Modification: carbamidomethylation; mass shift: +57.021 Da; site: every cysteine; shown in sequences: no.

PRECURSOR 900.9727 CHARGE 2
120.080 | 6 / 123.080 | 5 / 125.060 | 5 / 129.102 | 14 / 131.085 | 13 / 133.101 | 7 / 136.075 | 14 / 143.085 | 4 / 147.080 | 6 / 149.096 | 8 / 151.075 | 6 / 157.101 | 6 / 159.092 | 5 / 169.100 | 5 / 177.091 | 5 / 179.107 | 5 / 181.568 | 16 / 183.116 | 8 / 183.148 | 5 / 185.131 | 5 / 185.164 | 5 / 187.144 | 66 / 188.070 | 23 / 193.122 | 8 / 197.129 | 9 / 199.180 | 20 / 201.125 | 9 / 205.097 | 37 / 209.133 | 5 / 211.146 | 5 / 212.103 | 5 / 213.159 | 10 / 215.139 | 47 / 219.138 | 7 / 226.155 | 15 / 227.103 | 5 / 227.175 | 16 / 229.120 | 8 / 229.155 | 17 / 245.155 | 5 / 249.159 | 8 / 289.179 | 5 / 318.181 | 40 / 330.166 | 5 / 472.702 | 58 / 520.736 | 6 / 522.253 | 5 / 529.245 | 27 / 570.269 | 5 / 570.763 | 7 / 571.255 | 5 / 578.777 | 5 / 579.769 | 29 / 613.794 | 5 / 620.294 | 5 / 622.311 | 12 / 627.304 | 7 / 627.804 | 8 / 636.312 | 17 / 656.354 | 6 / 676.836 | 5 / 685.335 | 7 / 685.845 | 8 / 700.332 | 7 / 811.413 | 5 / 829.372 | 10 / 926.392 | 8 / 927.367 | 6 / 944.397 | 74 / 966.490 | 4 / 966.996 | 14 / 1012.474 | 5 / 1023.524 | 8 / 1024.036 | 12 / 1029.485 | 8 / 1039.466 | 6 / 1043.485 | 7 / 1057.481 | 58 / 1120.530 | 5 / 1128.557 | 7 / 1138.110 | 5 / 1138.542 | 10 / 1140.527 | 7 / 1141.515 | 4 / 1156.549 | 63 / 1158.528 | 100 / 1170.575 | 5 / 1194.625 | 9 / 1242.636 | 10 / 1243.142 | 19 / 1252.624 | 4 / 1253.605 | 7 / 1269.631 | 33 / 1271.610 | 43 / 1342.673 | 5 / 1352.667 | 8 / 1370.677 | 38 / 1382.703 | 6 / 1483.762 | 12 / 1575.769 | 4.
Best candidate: TLPKTDSGNEDLVIIW, probability 99%
Calculated mass: 1799.9305 Da
Precursor error: +0.2 ppm
Intensity explained: 38%
Taxon: Homo sapiens
Residues the ladder does not order: T1-L2, P3-D6, S7-E10
Interpreted peaks: 159.09 immonium W, 187.14 a2, 197.13 b2-H2O, 205.10 y1, 215.14 b2, 318.18 y2, 522.25 b10²⁺, 570.76 b11-H2O²⁺, 571.26 b11-NH3²⁺, 579.77 b11²⁺, 627.30 b12-H2O²⁺, 627.80 b12-H2O²⁺ iso1, 636.31 b12²⁺, 656.35 b6, 676.84 b13-H2O²⁺, 685.85 b13²⁺, 1128.56 y10-NH3, 1140.53 b11-H2O, 1158.53 b11, 1253.61 b12-H2O, 1271.61 b12, 1352.67 b13-H2O, 1370.68 b13, 1483.76 b14

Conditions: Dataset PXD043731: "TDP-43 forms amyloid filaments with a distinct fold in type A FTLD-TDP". Species of origin: Homo sapiens. Protease for the digest: chymotrypsin. Instrument: Orbitrap Eclipse, HCD.